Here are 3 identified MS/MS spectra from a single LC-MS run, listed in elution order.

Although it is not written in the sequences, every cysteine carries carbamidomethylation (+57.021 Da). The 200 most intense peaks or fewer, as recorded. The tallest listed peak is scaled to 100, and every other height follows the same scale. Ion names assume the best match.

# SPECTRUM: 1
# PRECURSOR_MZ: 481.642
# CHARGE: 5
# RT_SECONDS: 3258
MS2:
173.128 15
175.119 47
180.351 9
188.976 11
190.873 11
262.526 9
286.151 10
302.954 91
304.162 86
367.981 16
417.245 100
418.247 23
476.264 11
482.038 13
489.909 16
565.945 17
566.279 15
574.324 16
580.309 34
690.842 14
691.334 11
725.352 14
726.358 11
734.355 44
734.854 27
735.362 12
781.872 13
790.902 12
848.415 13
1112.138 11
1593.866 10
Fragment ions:
m/z 175.119: y1
m/z 304.162: y2
m/z 417.245: y3
m/z 580.309: y4
m/z 690.842: b11^2+
m/z 734.355: b12^2+
m/z 489.909: b12^3+
m/z 790.902: b13^2+
m/z 848.415: b14^2+
m/z 565.945: b14^3+
m/z 286.151: y2-H2O
m/z 691.334: y5-NH3
m/z 725.352: b12-H2O^2+
m/z 418.247: y3 isotope
m/z 566.279: b14^3+ isotope
m/z 734.854: b12^2+ isotope
m/z 735.362: b12^2+ 2nd isotope
Best match: KLHEAHFKEMESIDQYIER picked at isotope +1
Confidence in the match: 0.90
Other contenders: none close
Bonds covered: 8 of 18
Protein's organism: Homo sapiens

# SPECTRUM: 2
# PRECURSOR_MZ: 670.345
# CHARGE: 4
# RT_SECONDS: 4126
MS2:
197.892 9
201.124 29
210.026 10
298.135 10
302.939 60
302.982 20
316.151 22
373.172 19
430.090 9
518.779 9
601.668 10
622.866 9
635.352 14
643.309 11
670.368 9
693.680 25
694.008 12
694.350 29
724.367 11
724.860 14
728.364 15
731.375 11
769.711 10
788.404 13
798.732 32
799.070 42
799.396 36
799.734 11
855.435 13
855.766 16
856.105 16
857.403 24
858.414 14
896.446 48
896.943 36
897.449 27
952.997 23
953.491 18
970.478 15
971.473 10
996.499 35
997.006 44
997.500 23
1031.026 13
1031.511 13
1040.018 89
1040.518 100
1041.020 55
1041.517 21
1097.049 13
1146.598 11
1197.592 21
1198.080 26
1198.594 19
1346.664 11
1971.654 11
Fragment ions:
m/z 728.364: y5
m/z 857.403: y6
m/z 970.478: y7
m/z 1346.664: y10
m/z 724.367: y11^2+
m/z 788.404: y12^2+
m/z 896.446: y14^2+
m/z 952.997: y15^2+
m/z 996.499: y16^2+
m/z 1040.018: y17^2+
m/z 693.680: y17^3+
m/z 731.375: y18^3+
m/z 769.711: y19^3+
m/z 1197.592: y20^2+
m/z 798.732: y20^3+
m/z 855.435: y22^3+
m/z 1031.026: y17-H2O^2+
m/z 1031.511: y17-NH3^2+
m/z 201.124: IS internal
m/z 316.151: ISD internal
m/z 373.172: GISD internal
m/z 799.070: y20^3+ isotope
m/z 855.766: y22^3+ isotope
m/z 856.105: y22^3+ 2nd isotope
m/z 896.943: y14^2+ isotope
m/z 897.449: y14^2+ 2nd isotope
m/z 953.491: y15^2+ isotope
m/z 971.473: y7 isotope
m/z 997.006: y16^2+ isotope
m/z 997.500: y16^2+ 2nd isotope
m/z 1040.518: y17^2+ isotope
m/z 1041.020: y17^2+ 2nd isotope
m/z 1041.517: y17^2+ 3rd isotope
Best match: IGISDISSLSEKTFQTLECQHKR picked at isotope +1
Confidence in the match: 0.99
Other contenders: none close
Bonds covered: 14 of 22
Protein's organism: Homo sapiens

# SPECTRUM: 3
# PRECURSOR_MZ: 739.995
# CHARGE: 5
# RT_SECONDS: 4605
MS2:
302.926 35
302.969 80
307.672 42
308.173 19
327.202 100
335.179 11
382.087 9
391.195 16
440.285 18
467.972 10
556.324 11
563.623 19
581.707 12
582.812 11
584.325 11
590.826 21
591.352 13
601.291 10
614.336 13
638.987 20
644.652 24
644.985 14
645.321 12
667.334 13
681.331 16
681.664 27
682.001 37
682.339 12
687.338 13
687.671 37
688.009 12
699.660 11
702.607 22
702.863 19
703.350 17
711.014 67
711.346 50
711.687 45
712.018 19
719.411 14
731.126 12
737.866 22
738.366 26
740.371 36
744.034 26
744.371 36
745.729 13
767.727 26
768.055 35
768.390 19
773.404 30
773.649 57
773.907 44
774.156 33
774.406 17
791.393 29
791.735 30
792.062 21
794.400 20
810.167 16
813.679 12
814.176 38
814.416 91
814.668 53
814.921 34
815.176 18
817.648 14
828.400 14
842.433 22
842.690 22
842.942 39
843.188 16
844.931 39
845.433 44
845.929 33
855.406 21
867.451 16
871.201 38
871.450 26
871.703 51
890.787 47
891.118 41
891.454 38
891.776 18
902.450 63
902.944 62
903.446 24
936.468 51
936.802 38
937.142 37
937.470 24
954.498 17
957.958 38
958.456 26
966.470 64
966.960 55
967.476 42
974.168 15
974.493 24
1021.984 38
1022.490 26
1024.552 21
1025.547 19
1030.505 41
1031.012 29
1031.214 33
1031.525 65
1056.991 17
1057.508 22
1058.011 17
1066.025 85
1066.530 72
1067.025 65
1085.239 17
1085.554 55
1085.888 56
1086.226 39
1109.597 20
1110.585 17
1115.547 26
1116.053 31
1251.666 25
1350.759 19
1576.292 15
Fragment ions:
m/z 614.336: y5
m/z 307.672: y5^2+
m/z 737.866: y12^2+
m/z 794.400: y13^2+
m/z 844.931: y14^2+
m/z 563.623: y14^3+
m/z 902.450: y15^2+
m/z 966.470: y16^2+
m/z 644.652: y16^3+
m/z 1030.505: y17^2+
m/z 687.338: y17^3+
m/z 1066.025: y18^2+
m/z 711.014: y18^3+
m/z 1115.547: y19^2+
m/z 744.034: y19^3+
m/z 767.727: y20^3+
m/z 791.393: y21^3+
m/z 890.787: y24^3+
m/z 936.468: y25^3+
m/z 974.168: y26^3+
m/z 1085.239: y29^3+
m/z 327.202: b3
m/z 440.285: b4
m/z 957.958: y16-NH3^2+
m/z 1021.984: y17-NH3^2+
m/z 1057.508: y18-NH3^2+
m/z 308.173: LHG internal
m/z 391.195: NLY internal
m/z 644.985: y16^3+ isotope
m/z 645.321: y16^3+ 2nd isotope
m/z 687.671: y17^3+ isotope
m/z 688.009: y17^3+ 2nd isotope
m/z 711.346: y18^3+ isotope
m/z 738.366: y12^2+ isotope
m/z 744.371: y19^3+ isotope
m/z 768.055: y20^3+ isotope
m/z 768.390: y20^3+ 2nd isotope
m/z 845.433: y14^2+ isotope
m/z 845.929: y14^2+ 2nd isotope
m/z 891.118: y24^3+ isotope
m/z 891.454: y24^3+ 2nd isotope
m/z 902.944: y15^2+ isotope
m/z 903.446: y15^2+ 2nd isotope
m/z 936.802: y25^3+ isotope
m/z 937.142: y25^3+ 2nd isotope
m/z 937.470: y25^3+ 3rd isotope
m/z 958.456: y16-NH3^2+ isotope
m/z 1022.490: y17-NH3^2+ isotope
m/z 1031.012: y17^2+ isotope
m/z 1058.011: y18-NH3^2+ isotope
m/z 1066.530: y18^2+ isotope
m/z 1067.025: y18^2+ 2nd isotope
m/z 1116.053: y19^2+ isotope
Best match: LVNLYGLLHGLQAAVAQQDTLMEARFPEGPERR picked at isotope +3
Confidence in the match: 0.98
Other contenders: none close
Bonds covered: 16 of 32
Protein's organism: Homo sapiens

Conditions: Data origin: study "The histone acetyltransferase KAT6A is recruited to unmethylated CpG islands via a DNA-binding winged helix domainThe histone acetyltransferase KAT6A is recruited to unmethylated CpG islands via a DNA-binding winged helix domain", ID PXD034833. The sample was sourced from Homo sapiens. The proteins underwent trypsin digestion. Instrument: Q Exactive HF; fragmentation: HCD.